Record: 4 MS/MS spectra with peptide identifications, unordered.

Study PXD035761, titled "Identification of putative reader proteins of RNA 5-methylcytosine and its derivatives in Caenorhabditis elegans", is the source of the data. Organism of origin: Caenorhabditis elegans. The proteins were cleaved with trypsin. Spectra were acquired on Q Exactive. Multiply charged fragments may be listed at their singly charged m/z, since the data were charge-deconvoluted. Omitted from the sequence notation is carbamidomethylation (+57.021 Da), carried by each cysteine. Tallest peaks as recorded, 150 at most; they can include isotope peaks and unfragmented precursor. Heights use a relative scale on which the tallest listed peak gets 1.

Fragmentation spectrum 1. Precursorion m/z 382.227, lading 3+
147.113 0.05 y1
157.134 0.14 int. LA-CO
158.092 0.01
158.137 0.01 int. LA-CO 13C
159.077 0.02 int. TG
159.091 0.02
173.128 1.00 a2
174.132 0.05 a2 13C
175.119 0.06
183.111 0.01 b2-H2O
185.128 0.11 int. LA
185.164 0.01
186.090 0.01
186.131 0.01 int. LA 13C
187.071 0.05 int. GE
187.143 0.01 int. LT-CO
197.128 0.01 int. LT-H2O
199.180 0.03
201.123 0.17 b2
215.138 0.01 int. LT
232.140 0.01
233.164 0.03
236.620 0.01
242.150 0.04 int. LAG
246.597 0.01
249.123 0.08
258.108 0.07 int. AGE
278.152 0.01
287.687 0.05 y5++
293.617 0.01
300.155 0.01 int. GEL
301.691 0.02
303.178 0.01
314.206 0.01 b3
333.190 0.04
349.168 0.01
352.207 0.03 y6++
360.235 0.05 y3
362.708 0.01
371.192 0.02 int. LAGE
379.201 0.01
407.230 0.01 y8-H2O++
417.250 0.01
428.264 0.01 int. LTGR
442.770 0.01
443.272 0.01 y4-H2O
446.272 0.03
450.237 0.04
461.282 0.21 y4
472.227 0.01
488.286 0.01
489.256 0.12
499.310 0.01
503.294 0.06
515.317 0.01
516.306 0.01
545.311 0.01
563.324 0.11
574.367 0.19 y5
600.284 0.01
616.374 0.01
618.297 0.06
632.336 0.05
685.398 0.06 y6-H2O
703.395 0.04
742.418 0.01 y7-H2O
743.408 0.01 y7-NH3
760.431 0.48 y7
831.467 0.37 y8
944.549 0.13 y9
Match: SLLAGELTGRK
ID confidence: confident
Intensity explained: 78% | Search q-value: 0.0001

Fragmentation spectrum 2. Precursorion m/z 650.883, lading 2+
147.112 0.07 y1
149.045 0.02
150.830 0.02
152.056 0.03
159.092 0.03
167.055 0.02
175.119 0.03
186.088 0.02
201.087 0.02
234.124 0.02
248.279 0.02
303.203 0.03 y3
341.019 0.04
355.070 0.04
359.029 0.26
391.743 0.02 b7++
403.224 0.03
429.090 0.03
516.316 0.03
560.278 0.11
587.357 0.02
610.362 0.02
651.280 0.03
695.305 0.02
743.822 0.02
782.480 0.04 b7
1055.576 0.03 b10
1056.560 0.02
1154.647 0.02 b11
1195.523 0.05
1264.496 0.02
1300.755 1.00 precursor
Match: RQISLLASEGVK
ID confidence: fairly confident
Intensity explained: 55% | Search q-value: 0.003

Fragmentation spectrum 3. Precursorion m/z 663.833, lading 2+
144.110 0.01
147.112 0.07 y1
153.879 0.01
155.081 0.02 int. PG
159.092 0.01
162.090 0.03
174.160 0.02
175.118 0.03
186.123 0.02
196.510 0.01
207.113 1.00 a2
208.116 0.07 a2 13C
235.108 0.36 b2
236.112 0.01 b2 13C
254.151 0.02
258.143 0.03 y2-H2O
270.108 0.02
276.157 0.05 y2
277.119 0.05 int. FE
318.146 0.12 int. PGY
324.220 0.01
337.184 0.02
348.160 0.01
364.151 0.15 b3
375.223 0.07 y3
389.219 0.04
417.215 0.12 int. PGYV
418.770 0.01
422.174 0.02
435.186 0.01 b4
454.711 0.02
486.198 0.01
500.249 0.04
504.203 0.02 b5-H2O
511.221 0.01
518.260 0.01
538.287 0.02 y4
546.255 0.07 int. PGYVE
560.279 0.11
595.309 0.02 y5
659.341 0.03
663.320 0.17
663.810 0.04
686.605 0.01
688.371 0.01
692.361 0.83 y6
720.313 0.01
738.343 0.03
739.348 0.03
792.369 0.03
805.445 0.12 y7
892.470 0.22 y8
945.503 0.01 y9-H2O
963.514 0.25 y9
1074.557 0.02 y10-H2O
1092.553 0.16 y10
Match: SFEASLPGYVEK
ID confidence: confident
Intensity explained: 82% | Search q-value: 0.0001

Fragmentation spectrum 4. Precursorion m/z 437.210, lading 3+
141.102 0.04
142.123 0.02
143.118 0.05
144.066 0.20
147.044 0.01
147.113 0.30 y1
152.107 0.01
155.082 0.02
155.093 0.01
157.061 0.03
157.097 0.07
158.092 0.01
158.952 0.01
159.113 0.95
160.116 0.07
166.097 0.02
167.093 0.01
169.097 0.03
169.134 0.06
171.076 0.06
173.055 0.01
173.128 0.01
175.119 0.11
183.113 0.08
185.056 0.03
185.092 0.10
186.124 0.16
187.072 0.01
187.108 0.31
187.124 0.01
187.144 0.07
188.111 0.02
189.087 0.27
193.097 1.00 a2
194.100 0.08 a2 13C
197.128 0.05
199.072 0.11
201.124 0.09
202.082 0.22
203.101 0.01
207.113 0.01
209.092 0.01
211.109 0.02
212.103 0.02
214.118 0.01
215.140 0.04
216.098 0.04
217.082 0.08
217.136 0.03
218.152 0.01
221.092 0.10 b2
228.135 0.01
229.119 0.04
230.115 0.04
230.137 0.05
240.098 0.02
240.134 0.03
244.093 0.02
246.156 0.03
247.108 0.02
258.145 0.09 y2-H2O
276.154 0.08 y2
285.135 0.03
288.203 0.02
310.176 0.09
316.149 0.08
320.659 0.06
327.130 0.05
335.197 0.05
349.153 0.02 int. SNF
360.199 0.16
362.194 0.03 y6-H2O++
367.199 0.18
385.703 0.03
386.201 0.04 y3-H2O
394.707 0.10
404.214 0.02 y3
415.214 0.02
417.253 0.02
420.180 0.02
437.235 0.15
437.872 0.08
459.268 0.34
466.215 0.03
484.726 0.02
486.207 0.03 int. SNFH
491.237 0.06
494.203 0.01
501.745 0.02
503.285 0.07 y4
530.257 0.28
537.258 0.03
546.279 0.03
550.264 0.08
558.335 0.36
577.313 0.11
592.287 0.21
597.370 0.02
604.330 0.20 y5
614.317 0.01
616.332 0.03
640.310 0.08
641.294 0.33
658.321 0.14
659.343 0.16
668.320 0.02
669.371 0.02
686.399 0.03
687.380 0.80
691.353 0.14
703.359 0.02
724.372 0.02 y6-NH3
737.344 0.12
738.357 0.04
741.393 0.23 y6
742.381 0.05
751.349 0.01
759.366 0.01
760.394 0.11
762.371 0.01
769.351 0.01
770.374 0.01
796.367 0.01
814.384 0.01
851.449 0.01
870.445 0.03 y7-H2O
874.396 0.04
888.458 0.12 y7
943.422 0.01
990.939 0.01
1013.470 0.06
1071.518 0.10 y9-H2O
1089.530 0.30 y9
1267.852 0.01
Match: GYSNFHTVQEK
ID confidence: confident
Intensity explained: 24% | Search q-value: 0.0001